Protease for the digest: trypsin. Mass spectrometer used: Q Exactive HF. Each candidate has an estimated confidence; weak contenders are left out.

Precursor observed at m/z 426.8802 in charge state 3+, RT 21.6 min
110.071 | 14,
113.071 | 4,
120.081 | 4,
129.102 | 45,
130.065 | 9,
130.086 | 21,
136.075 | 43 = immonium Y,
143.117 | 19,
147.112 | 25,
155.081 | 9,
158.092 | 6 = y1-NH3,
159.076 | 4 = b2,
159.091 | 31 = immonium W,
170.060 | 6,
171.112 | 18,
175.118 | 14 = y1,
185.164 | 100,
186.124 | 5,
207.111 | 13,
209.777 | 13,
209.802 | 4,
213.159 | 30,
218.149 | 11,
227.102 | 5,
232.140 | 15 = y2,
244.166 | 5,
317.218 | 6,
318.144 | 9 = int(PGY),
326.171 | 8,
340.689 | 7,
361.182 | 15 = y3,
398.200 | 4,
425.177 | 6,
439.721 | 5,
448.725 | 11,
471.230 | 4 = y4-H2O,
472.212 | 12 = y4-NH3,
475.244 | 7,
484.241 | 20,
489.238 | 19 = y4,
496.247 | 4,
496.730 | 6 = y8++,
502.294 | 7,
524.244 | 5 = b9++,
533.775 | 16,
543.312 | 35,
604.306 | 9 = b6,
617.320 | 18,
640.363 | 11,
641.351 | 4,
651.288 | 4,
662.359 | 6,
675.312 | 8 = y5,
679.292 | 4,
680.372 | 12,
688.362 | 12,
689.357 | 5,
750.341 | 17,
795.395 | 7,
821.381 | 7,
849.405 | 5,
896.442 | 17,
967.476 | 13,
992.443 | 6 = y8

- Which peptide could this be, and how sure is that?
    TGKPGYWQEGR [99%]

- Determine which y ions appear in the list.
  y1, y2, y3, y4, y5 and y8.

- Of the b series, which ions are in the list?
  b2, b6 and b9.

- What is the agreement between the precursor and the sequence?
  The m/z should be 426.8790 in theory, so the error is +2.7 ppm.